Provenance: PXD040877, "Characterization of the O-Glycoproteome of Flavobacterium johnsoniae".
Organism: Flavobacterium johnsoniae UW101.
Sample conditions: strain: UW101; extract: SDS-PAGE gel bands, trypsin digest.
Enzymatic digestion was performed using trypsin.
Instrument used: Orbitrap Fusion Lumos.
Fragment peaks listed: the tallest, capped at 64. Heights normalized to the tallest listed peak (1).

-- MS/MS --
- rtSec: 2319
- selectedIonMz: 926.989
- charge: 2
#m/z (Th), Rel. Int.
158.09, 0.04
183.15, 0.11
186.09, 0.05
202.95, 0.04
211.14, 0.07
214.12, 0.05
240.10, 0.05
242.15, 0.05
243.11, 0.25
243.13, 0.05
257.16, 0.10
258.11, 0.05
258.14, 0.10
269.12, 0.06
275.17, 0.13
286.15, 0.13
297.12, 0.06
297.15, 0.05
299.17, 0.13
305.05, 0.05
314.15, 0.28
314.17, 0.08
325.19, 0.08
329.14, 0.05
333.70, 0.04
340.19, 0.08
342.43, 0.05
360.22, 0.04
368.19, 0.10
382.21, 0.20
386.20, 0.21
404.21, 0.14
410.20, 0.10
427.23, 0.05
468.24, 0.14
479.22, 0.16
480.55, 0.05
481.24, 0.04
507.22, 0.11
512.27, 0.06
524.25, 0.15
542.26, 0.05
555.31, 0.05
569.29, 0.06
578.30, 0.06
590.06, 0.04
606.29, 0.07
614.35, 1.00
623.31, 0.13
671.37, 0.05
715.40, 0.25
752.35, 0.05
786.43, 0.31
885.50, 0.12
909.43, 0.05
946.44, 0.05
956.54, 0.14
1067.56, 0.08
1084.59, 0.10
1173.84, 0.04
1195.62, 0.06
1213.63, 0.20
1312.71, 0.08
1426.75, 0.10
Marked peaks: y2 275.17, y3 404.21, y5 614.35, y6 715.40, y7 786.43, y8 885.50, y9 956.54, y10 1084.59, y11 1213.63, y12 1312.71, y13 1426.75, b3 243.11, b4 314.15, b5 427.23, y2-H2O 257.16, y2-NH3 258.14, y3-H2O 386.20, b4-NH3 297.12, b5-NH3 410.20, b6-NH3 524.25, b7-NH3 623.31, b8-NH3 752.35, a4 286.15, internal AN-CO 158.09, internal PI-CO 183.15, internal AN 186.09, internal PI 211.14, internal NV 214.12, internal EQ-H2O 240.10, internal AVA 242.15, internal IE 243.13, internal EQ 258.11, internal NAL 299.17, internal EQA 329.14, internal PIE 340.19, internal PIEQ 468.24
Candidate: GANALNVEQAVATPIEQK, 0.99
Modifications: none | Chemical formula: C79H133N23O28 | Theoretical neutral mass: 1851.9690 Da | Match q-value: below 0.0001 | From protein: Transporter, hydrophobe/amphiphile efflux-1 (HAE1) family (Fjoh_0907, A5FLI2) | Position in protein: 51-68 | Organism: Flavobacterium johnsoniae | Observed mass: 1851.963 Da